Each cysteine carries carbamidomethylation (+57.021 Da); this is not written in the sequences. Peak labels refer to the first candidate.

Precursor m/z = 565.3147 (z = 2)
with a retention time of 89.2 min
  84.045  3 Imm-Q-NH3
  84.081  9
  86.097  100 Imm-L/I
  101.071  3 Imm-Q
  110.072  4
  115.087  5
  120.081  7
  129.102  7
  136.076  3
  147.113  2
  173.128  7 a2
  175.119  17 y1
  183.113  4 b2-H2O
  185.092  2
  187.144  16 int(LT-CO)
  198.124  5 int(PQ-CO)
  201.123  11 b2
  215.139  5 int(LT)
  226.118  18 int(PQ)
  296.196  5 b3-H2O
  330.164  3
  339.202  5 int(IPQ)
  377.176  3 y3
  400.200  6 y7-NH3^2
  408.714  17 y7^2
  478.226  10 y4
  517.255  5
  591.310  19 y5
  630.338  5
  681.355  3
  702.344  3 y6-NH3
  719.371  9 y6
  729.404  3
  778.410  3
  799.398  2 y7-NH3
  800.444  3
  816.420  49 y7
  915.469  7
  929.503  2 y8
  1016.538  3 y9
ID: LSIPQLTSDR, 99%
Modifications: none
Mass error: +0.8 ppm
From protein: Ribosome-recycling factor, chloroplastic (LOC100794560, C6TCH7)
Precursor neutral mass: 1128.615 Da

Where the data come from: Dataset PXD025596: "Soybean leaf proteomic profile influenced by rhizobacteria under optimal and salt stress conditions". The analysed material came from Glycine max. Sample conditions: material: leaf; setting: growth chamber, vermiculite; time: 28 days after planting. The proteins had been digested by trypsin. What were the spectra measured on? Q Exactive HF.